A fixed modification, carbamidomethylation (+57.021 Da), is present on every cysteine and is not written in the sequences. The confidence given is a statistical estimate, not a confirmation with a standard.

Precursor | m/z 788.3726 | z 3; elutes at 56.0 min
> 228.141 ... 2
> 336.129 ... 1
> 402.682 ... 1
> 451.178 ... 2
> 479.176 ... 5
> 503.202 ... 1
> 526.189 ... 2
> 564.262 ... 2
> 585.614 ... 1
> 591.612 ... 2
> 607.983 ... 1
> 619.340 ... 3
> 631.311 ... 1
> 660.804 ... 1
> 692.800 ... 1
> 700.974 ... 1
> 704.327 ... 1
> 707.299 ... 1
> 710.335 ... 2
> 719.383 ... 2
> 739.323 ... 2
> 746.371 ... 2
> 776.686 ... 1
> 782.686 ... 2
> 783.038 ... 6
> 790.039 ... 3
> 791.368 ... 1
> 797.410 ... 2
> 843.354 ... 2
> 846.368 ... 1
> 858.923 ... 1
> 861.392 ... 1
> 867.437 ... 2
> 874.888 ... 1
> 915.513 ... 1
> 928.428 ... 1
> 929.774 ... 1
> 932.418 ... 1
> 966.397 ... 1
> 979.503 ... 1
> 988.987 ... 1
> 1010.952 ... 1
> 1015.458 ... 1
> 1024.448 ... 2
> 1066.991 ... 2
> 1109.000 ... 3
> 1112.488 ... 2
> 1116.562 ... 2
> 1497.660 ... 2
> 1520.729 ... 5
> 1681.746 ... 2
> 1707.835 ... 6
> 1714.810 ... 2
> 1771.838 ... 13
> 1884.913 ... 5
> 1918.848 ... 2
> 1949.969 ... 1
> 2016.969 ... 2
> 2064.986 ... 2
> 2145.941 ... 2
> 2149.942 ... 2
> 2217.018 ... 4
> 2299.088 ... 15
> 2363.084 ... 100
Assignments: 719.38 y7, 979.50 y9 +IM[+15.9949], 1116.56 y10 +H, 704.33 y13(2+) +M[+15.9949]SG, 1520.73 y14 +L, 1714.81 y16 +GH, 1771.84 y17 +G, 1884.91 y18 +I, 710.34 y20(3+) +DE, 479.18 b4, 843.35 b8, 692.80 b13(2+), 1497.66 b14 +I, 2145.94 b20, 1109.00 b21(2+) +A, 915.51 y9-64, 1707.84 y17-64, 1949.97 y19-64, 2064.99 y20-64, 1681.75 b16-64, 451.18 a4, 782.69 precursor-17(3+), 2363.08 precursor
Suggested sequence: FSDEIGGHLM[+15.9949]SGHIM[+15.9949]TTAEVAK
Match confidence: confident
Mods: oxidation on M10 and oxidation on M15 | Theoretical neutral mass: 2362.0933 Da | Share of listed intensity explained: 66% | Cleavages seen: 12 of 21 | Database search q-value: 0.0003 | Neutral mass: 2362.096 Da | Order not shown by the fragments: F1-S2, D3-E4, G7-H8, M10-G12, T16-V20

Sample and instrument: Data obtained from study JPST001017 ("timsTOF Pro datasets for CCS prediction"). The sample analysed here came from Escherichia coli. Tryptic digest of Escherichia coli proteins was fractionated by strong cation exchange (SCX) StageTips and measured on a trapped ion mobility instrument. The data serve to test a model that predicts peptide collision cross section (CCS) values. Conditions of this sample: run type: fraction series; extract: tryptic digest, SCX StageTip fractionation; fraction: SCX fraction 1. The proteins were cleaved with trypsin. Instrument = timsTOF Pro.